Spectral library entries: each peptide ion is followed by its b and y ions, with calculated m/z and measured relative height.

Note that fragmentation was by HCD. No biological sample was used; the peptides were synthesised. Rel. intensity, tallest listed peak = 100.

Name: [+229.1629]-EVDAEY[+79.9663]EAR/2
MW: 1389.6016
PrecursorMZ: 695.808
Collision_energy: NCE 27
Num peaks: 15
175.119 31 y1
246.156 85 y2
359.213 26 b1
375.199 3 y3
458.281 21 b2
573.308 100 b3
618.228 22 y4
644.345 5 b4
773.388 24 b5
818.308 75 y6
933.335 13 y7
1016.418 6 b6
1032.403 15 y8
1145.460 41 b7
1216.497 15 b8

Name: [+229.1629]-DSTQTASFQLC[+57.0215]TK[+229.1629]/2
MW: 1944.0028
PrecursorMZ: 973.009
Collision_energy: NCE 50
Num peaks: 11
345.197 100 b1
376.276 22 y1
432.229 44 b2
477.323 10 y2
533.277 34 b3
637.354 5 y3
661.335 29 b4
750.438 3 y4
762.383 16 b5
833.420 7 b6
920.452 5 b7

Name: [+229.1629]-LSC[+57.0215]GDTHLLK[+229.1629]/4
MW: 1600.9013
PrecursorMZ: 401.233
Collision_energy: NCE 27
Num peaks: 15
370.255 23 y4++
376.276 65 y1
391.548 24 y8+++
420.779 42 y5++
430.286 29 b2
478.292 15 y6++
489.360 100 y2
500.740 26 b7++
506.803 49 y7++
557.282 4 b8++
586.818 40 y8++
602.444 47 y3
739.503 5 y4
762.365 2 b5
863.413 3 b6

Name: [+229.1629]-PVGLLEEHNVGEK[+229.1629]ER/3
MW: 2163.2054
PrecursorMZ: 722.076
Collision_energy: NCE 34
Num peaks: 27
175.119 100 y1
304.162 6 y2
331.213 18 y3++
426.291 24 b2
483.313 38 b3
530.801 6 y7++
552.816 12 b8++
596.397 56 b4
599.331 26 y8++
609.838 21 b9++
659.372 9 b10++
661.419 9 y3
709.481 38 b5
784.915 9 y11++
790.462 12 y4
838.524 47 b6
847.484 44 y5
869.968 18 y13++
946.552 24 y6
967.566 62 b7
995.554 18 b14++
1060.595 38 y7
1197.654 26 y8
1326.696 9 y9
1455.739 12 y10
1568.823 12 y11
1738.929 9 y13

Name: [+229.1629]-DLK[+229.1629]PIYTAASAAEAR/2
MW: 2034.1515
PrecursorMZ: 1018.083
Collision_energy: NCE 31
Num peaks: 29
175.119 13 y1
246.156 32 y2
345.197 15 b1
375.199 1 y3
446.236 2 y4
458.281 8 b2
517.273 2 y5
604.305 3 y6
645.397 2 b7++
675.342 2 y7
680.916 4 b8++
716.434 6 b9++
746.379 3 y8
759.950 5 b10++
789.446 11 y13++
795.469 5 b11++
815.539 45 b3
830.987 8 b12++
845.988 100 y14++
847.427 5 y9
895.509 9 b13++
931.027 6 b14++
1025.676 4 b5
1123.574 2 y11
1188.739 3 b6
1220.627 38 y12
1360.824 1 b8
1431.861 1 b9
1577.885 1 y13

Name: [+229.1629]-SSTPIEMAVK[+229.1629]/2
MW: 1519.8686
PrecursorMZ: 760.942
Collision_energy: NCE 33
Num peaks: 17
317.202 28 b1
376.276 80 y1
404.234 36 b2
475.344 29 y2
505.282 85 b3
546.381 28 y3
677.422 36 y4
715.419 21 b5
806.464 31 y5
844.461 47 b6
919.548 6 y6
975.502 34 b7
1016.601 100 y7
1046.539 47 b8
1117.649 19 y8
1145.607 28 b9
1204.681 14 y9

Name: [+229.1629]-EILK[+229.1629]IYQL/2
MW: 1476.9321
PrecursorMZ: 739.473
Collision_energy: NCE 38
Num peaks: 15
260.160 6 y2
359.213 69 b1
423.224 3 y3
471.823 100 b4++
472.297 45 b2
528.365 92 b5++
585.381 34 b3
609.897 98 b6++
673.926 83 b7++
893.566 19 y5
942.639 11 b4
1006.650 18 y6
1055.723 5 b5
1119.734 14 y7
1218.786 4 b6

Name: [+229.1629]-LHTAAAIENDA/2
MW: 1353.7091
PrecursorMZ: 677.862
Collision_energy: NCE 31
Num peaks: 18
205.082 6 y2
319.125 7 y3
343.254 4 b1
362.221 56 b5++
397.740 100 b6++
448.167 3 y4
454.282 13 b7++
480.313 7 b2
518.803 17 b8++
561.251 2 y5
575.825 4 b9++
581.361 5 b3
633.338 11 b10++
652.398 12 b4
723.435 21 b5
794.472 44 b6
907.556 19 b7
1036.599 8 b8

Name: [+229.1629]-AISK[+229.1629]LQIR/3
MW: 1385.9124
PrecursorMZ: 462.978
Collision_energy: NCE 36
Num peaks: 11
175.119 67 y1
288.203 5 y2
301.207 14 b1
414.291 10 b2
429.794 71 b4++
486.336 62 b5++
487.321 14 y6++
529.346 5 y4
543.863 19 y7++
550.366 100 b6++
606.908 29 b7++

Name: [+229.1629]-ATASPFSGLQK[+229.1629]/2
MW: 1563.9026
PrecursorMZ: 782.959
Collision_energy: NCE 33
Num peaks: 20
301.207 53 b1
376.276 56 y1
402.255 47 b2
473.292 58 b3
503.300 8 y7++
504.334 29 y2
560.324 100 b4
617.418 11 y3
674.440 25 y4
761.472 40 y5
804.445 17 b6
891.477 14 b7
908.540 8 y6
948.499 12 b8
1005.593 100 y7
1061.583 16 b9
1092.625 32 y8
1163.662 17 y9
1189.641 16 b10
1264.710 29 y10

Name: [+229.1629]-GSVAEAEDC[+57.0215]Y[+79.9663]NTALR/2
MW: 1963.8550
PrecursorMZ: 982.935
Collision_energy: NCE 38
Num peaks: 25
175.119 100 y1
287.192 38 b1
288.203 18 y2
359.240 25 y3
374.224 83 b2
460.288 13 y4
473.292 79 b3
544.329 65 b4
574.331 8 y5
673.372 88 b5
744.409 40 b6
817.360 5 y6
873.452 36 b7
977.391 62 y7
988.478 61 b8
1092.418 16 y8
1148.509 13 b9
1221.461 5 y9
1292.498 19 y10
1421.540 5 y11
1492.577 15 y12
1505.582 4 b11
1591.646 4 y13
1678.678 5 y14
1790.751 6 b14

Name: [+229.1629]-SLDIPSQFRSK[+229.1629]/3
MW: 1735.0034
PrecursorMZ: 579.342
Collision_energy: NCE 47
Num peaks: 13
310.208 1 y3++
317.202 21 b1
376.276 12 y1
383.742 1 y4++
430.286 10 b2
463.308 22 y2
539.814 8 y7++
545.313 100 b3
596.356 9 y8++
658.397 18 b4
842.482 2 b6
981.568 1 y6
1078.621 8 y7

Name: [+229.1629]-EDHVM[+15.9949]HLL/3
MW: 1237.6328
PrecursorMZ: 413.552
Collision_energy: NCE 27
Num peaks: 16
132.102 18 y1
245.186 15 y2
306.153 19 b3++
355.687 14 b4++
359.213 5 b1
382.245 5 y3
383.207 5 y6++
429.205 47 b5++
474.240 29 b2
497.734 100 b6++
529.280 4 y4
554.276 9 b7++
611.299 22 b3
628.349 4 y5
710.367 16 b4
857.402 21 b5

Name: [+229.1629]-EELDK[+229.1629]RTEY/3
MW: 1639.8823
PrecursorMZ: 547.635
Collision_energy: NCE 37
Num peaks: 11
182.081 7 y1
359.213 8 b1
463.269 100 y5++
488.255 22 b2
520.782 2 y6++
537.316 12 b5++
568.273 2 y4
577.324 7 y7++
601.339 8 b3
641.846 8 y8++
716.366 75 b4